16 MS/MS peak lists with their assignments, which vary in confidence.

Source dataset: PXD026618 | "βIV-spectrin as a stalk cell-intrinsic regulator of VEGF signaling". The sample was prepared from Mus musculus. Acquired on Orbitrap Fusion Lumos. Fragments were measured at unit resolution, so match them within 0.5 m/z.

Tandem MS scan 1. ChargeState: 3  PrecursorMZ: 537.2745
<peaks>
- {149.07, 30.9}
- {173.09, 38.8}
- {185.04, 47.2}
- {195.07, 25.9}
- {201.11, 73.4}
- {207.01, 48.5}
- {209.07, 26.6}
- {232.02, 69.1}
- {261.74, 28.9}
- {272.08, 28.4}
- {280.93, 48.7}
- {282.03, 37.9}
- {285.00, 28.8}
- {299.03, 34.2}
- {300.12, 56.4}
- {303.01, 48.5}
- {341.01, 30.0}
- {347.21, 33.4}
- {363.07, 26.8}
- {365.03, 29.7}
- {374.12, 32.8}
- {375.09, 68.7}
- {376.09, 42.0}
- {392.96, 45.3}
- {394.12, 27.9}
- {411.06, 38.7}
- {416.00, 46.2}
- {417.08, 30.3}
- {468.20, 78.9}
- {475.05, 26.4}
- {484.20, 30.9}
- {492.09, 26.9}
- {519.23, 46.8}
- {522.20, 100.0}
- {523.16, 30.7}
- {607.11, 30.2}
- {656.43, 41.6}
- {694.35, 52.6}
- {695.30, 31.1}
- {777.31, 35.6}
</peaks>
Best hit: AEVLGHKT(ph)PEPVPR (confidence 99%)
Modified residues: phosphorylation on T8 | Species: Mus musculus | Residues the ladder does not order: A1-E2, L4-T8, P9-E10, P11-R14
Matched peaks: y4+ = 468.20; y6+ = 694.35; b2+ = 201.11; b3+ = 300.12; a2+ = 173.09; y2+ or a3+ = 272.08; b6+ or y11-H3PO4++ = 607.11; y6+ iso1 = 695.30

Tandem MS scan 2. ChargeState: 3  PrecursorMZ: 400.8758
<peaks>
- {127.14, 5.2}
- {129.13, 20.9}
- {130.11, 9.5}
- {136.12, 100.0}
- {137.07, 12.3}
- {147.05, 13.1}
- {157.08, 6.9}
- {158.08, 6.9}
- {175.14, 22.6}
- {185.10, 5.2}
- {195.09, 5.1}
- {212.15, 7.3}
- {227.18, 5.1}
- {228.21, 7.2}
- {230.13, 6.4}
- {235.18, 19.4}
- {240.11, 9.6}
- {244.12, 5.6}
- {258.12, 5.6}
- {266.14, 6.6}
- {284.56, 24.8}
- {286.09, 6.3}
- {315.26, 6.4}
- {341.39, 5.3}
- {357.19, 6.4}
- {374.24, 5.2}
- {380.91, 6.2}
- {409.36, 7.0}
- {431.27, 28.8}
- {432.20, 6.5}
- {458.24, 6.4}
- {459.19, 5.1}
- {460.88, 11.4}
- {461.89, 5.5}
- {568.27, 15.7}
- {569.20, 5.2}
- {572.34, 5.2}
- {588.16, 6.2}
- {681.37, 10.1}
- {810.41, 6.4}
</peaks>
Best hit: LFEELT(ph)VLR with an M+1 precursor (confidence 65%) / anything else (confidence 35%)
Matched peaks: y1+ = 175.14; y4+ = 568.27; y4++ = 284.56; y5+ = 681.37; y5++ = 341.39; y6+ = 810.41; y1-H2O+ = 157.08; y1-NH3+ = 158.08; y4+ iso1 = 569.20

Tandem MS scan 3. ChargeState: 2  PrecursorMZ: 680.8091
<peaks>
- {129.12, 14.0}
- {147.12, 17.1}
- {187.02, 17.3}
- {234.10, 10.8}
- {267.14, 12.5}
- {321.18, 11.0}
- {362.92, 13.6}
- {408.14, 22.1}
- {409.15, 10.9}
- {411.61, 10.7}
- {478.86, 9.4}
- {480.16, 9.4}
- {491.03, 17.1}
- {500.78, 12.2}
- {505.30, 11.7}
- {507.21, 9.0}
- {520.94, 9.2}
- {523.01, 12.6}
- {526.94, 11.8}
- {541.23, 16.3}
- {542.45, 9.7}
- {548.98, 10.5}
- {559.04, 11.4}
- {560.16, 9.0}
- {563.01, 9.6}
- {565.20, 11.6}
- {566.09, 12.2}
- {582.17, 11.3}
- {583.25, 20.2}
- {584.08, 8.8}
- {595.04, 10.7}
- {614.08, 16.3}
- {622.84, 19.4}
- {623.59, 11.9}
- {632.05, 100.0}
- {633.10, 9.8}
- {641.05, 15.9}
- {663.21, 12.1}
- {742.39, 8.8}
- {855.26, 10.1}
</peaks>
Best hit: RT(ph)VSDNSLSSSK (confidence 65%) / RTVSDNS(ph)LSSSK (confidence 15%) / RTVS(ph)DNSLSSSK (confidence 15%)
Species: Mus musculus
Matched peaks, assuming the first: y1+ = 147.12; y2+ = 234.10; y4+ = 408.14; b4-NH3+ = 507.21; b5-H3PO4+ = 541.23; b7-H3PO4+ = 742.39; a1+ or y1-H2O+ = 129.12; y3+ or b2-NH3+ = 321.18; parent-H3PO4++ = 632.05

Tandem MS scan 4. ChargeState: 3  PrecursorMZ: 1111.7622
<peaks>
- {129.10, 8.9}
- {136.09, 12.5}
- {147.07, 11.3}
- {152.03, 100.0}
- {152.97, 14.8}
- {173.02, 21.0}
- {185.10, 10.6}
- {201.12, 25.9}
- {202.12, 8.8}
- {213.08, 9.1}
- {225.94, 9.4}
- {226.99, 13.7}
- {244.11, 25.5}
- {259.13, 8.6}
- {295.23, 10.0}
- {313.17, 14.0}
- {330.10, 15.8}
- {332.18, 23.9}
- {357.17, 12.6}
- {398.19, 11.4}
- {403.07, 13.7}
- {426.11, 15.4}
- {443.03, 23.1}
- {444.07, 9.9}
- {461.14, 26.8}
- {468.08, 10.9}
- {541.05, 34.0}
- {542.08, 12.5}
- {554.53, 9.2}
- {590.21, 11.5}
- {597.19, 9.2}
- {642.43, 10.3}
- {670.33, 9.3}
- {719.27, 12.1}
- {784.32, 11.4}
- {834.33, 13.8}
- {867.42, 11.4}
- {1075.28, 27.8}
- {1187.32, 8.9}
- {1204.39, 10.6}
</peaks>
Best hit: unidentified

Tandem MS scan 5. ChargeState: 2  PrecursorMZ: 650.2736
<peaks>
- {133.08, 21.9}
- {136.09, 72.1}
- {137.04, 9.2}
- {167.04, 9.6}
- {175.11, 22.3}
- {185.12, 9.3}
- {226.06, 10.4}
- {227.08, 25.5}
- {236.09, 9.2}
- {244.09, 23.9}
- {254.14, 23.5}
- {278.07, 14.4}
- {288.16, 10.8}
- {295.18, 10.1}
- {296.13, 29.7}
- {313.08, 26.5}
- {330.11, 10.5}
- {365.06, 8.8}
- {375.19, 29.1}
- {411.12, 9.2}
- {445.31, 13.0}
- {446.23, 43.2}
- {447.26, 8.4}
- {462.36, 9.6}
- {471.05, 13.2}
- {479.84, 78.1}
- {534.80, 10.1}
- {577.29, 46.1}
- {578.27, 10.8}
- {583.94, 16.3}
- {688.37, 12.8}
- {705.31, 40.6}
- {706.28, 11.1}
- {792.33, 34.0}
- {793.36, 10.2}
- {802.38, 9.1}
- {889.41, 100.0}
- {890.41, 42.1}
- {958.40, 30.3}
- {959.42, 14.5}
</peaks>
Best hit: DQS(ph)PSQMASLR (confidence 99%)
Modified residues: phosphorylation on S3 | Species: Mus musculus | Residues the ladder does not order: D1-Q2
Matched peaks: y1+ = 175.11; y2+ = 288.16; y3+ = 375.19; y4+ = 446.23; y5+ = 577.29; y6+ = 705.31; y7+ = 792.33; y8+ = 889.41; y8++ = 445.31; b2+ = 244.09; b3+ = 411.12; y9-H3PO4+ = 958.40; y9-H3PO4++ = 479.84; b2-H2O+ = 226.06; b2-NH3+ = 227.08; b3-H3PO4+ = 313.08; y4+ iso1 = 447.26; y5+ iso1 = 578.27; y6+ iso1 = 706.28; y7+ iso1 = 793.36; y8+ iso1 = 890.41; y9-H3PO4+ iso1 = 959.42

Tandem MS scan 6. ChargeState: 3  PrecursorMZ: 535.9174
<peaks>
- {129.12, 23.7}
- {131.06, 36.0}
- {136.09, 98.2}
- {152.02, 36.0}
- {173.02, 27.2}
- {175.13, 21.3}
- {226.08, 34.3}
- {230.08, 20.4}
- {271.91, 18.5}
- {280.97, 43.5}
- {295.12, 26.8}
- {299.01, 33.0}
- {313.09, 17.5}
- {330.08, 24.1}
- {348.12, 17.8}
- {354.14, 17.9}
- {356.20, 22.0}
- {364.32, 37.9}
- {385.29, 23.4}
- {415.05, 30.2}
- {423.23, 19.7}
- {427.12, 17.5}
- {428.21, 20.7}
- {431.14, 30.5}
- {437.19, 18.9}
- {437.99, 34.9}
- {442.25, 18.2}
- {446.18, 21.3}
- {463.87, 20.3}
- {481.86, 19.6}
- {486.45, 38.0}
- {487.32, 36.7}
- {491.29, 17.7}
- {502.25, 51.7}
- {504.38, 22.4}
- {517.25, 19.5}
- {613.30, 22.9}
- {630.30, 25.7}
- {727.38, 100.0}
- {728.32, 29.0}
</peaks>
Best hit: SATVS(ph)PQQPQAQQR (confidence 70%) / S(ph)ATVSPQQPQAQQR (confidence 20%) / SAT(ph)VSPQQPQAQQR (confidence 5%)
Species: Mus musculus
Matched peaks, assuming the first: y1+ = 175.13; y3+ = 431.14; y4+ = 502.25; y5+ = 630.30; y6+ = 727.38; y6++ = 364.32; y5-NH3+ = 613.30; a2+ = 131.06; b5-H3PO4+ or y7++ = 428.21; y6+ iso1 = 728.32

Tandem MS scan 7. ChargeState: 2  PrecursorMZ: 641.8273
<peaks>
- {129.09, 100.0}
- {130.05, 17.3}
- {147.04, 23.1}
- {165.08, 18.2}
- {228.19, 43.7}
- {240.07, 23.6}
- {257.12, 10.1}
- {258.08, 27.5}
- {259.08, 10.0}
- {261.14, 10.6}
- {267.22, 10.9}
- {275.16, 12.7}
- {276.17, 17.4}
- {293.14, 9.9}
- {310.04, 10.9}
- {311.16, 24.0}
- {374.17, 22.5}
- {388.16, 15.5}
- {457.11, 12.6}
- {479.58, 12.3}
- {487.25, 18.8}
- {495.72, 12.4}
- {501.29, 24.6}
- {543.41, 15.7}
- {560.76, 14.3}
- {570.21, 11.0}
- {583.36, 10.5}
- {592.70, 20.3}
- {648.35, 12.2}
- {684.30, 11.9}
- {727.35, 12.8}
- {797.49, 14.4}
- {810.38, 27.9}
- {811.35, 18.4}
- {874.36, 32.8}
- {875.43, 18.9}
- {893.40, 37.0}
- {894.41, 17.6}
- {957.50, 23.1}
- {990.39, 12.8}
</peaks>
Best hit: EKDNIQT(ph)LLK with an M+1 precursor (confidence 99%)
Modified residues: phosphorylation on T7 | Species: Mus musculus | Residues the ladder does not order: E1-K2, D3-N4, I5-L9
Matched peaks: y1+ = 147.04; b2+ = 258.08; b4+ = 487.25; y1-H2O+ = 129.09; b2-H2O+ = 240.07; b5-NH3+ = 583.36

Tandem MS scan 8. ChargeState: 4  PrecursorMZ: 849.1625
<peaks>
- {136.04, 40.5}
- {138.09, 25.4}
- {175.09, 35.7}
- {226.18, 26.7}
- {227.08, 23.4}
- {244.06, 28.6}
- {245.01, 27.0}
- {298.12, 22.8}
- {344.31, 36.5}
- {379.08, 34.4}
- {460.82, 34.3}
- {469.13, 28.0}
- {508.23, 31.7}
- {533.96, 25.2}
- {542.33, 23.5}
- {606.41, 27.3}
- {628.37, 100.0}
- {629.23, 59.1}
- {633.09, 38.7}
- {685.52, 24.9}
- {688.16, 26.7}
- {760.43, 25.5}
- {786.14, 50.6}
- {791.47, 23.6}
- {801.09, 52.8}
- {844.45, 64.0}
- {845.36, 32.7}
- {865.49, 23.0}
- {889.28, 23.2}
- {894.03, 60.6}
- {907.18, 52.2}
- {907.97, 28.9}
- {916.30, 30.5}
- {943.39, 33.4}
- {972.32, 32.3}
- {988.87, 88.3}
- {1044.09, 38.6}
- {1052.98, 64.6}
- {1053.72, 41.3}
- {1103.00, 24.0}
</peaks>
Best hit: none found

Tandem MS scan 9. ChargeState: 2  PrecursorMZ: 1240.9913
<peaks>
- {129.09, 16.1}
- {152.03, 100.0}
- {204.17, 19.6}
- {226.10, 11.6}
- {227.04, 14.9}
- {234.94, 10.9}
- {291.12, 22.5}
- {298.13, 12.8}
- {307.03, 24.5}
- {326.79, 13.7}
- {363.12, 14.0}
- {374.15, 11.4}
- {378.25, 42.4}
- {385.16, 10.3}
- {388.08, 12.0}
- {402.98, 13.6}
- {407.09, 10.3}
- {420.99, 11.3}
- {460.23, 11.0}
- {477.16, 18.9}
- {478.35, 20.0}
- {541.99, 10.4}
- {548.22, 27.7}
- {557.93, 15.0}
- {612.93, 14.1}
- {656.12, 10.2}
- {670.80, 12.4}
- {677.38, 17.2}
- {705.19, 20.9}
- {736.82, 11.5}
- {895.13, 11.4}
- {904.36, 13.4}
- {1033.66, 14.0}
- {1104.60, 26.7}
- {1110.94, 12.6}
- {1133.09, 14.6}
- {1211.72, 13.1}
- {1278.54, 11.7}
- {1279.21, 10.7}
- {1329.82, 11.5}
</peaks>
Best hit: SKFDS(ph)DEEDEDAENLEAVSSGK (confidence 70%) / S(ph)KFDSDEEDEDAENLEAVSSGK (confidence 30%)
Species: Mus musculus
Matched peaks, assuming the first: y2+ = 204.17; y3+ = 291.12; y4+ = 378.25; y5+ = 477.16; y6+ = 548.22; y7+ = 677.38; y9+ = 904.36; y10+ = 1033.66; y11+ = 1104.60; b3+ = 363.12; b4+ = 478.35; y1-H2O+ = 129.09; b4-H2O+ or y5-NH3+ = 460.23

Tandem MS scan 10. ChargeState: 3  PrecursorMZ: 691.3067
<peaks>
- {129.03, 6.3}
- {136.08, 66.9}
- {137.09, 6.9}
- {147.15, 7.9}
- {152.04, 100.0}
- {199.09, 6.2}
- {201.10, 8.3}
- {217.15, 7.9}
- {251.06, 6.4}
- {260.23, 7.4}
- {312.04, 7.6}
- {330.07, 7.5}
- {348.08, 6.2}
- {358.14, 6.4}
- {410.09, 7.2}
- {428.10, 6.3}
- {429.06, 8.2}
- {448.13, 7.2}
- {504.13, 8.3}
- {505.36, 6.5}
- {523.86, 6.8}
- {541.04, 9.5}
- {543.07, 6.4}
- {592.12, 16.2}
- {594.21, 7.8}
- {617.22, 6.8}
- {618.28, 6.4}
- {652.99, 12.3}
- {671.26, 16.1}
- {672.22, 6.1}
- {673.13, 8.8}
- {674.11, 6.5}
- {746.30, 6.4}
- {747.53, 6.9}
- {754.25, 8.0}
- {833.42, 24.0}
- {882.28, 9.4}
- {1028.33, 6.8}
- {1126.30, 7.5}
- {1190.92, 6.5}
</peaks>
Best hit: RNDSS(ph)ELEDLSELEDLK (confidence 55%) / RNDS(ph)SELEDLSELEDLK (confidence 40%)
Species: Mus musculus
Matched peaks, assuming the first: y1+ = 147.15; y2+ = 260.23; y4+ = 504.13; y5+ = 617.22; y6+ = 746.30; y7+ = 833.42; b2++ = 136.08; b7+ = 882.28; b9+ = 1126.30; b6-H3PO4+ = 671.26; b9-H3PO4+ = 1028.33; b6-H3PO4+ iso1 = 672.22

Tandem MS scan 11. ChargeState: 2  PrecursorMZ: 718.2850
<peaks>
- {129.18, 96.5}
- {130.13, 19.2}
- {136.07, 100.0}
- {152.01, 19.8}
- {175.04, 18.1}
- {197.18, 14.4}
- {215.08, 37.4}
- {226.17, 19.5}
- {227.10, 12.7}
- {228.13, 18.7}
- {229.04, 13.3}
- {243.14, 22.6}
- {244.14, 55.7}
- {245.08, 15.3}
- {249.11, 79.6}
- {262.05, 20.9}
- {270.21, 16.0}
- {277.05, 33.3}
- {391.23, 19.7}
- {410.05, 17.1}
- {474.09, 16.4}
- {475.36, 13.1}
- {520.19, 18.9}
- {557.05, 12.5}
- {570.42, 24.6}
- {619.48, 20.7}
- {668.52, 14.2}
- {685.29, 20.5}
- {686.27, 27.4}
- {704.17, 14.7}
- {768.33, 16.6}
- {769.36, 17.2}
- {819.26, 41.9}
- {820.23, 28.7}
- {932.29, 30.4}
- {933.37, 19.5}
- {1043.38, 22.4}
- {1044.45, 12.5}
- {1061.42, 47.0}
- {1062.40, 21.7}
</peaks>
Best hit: YLEIDS(ph)DEESR (confidence 99%)
Modified residues: phosphorylation on S6 | Species: Mus musculus | Residues the ladder does not order: Y1-L2, E3-D7
Matched peaks: y1+ = 175.04; y2+ = 262.05; y3+ = 391.23; y4+ = 520.19; b2+ = 277.05; y6-H3PO4+ = 704.17; y7-H3PO4+ = 819.26; y8-H3PO4+ = 932.29; y9-H3PO4+ = 1061.42; a2+ = 249.11; y7-H3PO4+ iso1 = 820.23; y8-H3PO4+ iso1 = 933.37; y9-H3PO4+ iso1 = 1062.40

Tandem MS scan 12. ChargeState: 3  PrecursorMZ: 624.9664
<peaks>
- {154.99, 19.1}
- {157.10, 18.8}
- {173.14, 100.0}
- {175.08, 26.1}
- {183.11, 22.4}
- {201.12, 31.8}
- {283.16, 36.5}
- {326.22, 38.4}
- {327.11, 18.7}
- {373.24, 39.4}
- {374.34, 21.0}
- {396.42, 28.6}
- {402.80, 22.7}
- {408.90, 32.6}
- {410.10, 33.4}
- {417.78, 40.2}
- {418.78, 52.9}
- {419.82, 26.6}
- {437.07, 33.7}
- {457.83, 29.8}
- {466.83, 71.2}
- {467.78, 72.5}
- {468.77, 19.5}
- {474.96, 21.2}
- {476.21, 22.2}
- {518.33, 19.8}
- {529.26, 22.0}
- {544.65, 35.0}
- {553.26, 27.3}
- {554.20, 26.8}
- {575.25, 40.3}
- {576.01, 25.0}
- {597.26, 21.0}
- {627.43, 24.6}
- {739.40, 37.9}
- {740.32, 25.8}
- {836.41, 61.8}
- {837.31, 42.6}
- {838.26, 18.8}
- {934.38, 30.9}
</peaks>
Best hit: none found

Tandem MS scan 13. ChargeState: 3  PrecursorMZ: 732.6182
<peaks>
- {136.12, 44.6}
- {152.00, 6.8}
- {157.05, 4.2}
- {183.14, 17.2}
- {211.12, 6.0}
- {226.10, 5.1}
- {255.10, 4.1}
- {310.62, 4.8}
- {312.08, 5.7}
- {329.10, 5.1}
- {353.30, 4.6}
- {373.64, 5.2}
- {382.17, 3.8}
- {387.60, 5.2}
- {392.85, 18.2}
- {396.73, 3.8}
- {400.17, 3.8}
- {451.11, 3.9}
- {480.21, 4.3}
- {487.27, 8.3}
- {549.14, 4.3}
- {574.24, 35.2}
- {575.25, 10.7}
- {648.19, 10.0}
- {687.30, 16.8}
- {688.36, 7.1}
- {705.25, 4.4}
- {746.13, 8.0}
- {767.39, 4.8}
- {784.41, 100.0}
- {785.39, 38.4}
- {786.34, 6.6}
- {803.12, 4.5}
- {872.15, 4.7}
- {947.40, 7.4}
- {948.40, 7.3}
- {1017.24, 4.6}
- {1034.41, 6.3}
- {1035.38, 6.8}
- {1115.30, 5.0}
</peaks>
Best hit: SRS(ph)S(ph)S(ph)VGSSSSYPISSAGPR (confidence 25%) / S(ph)RSS(ph)S(ph)VGSSSSYPISSAGPR (confidence 25%) / S(ph)RS(ph)SS(ph)VGSSSSYPISSAGPR (confidence 20%) / S(ph)RS(ph)S(ph)SVGSSSSYPISSAGPR (confidence 10%) / anything else (confidence 20%)
Matched peaks, assuming the first: y3+ = 329.10; y4+ = 400.17; y5+ = 487.27; y6+ = 574.24; y7+ = 687.30; y8+ = 784.41; y8++ = 392.85; y9+ = 947.40; y10+ = 1034.41; y13++ = 648.19; b7++ = 451.11; y2-NH3+ = 255.10; y3-NH3+ = 312.08; y4-H2O+ = 382.17; y8-NH3+ = 767.39; b2-H2O+ = 226.10; b4-H3PO4+ = 480.21; b6-H3PO4++ = 373.64; immonium Y = 136.12; y6+ iso1 = 575.25; y7+ iso1 = 688.36; y8+ iso1 = 785.39

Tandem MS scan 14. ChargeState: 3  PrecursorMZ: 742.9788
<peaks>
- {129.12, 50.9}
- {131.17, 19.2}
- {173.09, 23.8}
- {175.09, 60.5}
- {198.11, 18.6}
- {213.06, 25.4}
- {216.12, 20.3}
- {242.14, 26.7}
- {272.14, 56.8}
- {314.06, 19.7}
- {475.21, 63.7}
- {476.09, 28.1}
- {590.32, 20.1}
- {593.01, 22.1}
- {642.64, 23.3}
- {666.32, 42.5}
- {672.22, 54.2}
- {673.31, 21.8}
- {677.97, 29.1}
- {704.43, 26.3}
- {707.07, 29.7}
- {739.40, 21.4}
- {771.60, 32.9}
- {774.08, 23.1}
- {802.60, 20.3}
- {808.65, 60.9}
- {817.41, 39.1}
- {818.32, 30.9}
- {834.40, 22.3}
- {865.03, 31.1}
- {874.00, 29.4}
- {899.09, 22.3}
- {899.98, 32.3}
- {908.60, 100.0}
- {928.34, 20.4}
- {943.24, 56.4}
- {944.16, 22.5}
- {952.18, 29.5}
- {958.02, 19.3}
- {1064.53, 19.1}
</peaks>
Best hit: KSS(ph)ISS(ph)ISGRDDLMDYHR (confidence 55%) / KS(ph)SISS(ph)ISGRDDLMDYHR (confidence 15%) / KSS(ph)ISSIS(ph)GRDDLMDYHR (confidence 10%) / KSS(ph)IS(ph)SISGRDDLMDYHR (confidence 10%)
Species: Mus musculus
Matched peaks, assuming the first: y1+ = 175.09; y3+ = 475.21; y4+ = 590.32; y6+ = 834.40; y8+ = 1064.53; y12++ = 739.40; b2+ = 216.12; y13-H3PO4++ = 774.08; y15-H3PO4++ = 874.00; b2-H2O+ = 198.11; y14-H3PO4++ or y6-NH3+ = 817.41

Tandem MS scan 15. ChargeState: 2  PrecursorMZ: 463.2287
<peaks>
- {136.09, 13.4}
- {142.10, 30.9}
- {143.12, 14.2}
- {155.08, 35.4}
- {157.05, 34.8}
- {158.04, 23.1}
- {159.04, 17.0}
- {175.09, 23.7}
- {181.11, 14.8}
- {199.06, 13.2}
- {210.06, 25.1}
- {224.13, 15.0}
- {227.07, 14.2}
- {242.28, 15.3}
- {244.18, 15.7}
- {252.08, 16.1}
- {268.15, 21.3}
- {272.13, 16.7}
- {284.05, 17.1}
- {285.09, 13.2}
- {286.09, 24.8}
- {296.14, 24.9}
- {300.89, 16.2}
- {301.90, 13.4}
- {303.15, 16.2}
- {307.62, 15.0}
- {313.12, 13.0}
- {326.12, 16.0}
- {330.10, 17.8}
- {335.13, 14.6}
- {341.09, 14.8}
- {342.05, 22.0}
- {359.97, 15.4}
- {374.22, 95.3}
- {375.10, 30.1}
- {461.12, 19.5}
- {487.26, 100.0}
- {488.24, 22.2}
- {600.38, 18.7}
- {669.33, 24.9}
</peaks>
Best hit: ASS(ph)LLAQR (confidence 90%) / AS(ph)SLLAQR (confidence 10%)
Modified residues: phosphorylation on S3 | Species: Mus musculus | Residues the ladder does not order: A1-S2
Matched peaks, assuming the first: y1+ = 175.09; y2+ = 303.15; y3+ = 374.22; y4+ = 487.26; y4++ = 244.18; y5+ = 600.38; y5++ = 300.89; b2+ = 159.04; b3+ = 326.12; y1-H2O+ = 157.05; y2-NH3+ = 286.09; y6-H3PO4+ = 669.33; b4-H3PO4+ = 341.09; y3+ iso1 = 375.10; y4+ iso1 = 488.24

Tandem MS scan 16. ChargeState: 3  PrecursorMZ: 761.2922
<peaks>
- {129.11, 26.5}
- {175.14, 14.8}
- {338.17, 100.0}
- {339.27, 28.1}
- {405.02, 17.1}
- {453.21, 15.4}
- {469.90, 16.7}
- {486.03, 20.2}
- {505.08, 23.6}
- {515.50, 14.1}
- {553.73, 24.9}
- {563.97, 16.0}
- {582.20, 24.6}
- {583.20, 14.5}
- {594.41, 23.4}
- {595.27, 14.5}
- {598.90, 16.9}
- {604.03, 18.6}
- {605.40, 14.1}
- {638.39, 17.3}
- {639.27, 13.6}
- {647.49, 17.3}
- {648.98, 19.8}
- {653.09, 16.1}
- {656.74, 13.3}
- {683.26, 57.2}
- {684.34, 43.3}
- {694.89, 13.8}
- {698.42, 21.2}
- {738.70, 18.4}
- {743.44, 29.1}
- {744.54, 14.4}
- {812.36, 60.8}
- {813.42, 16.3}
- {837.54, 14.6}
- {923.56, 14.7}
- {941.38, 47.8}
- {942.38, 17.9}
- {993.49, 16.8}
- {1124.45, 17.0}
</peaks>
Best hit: no peptide assigned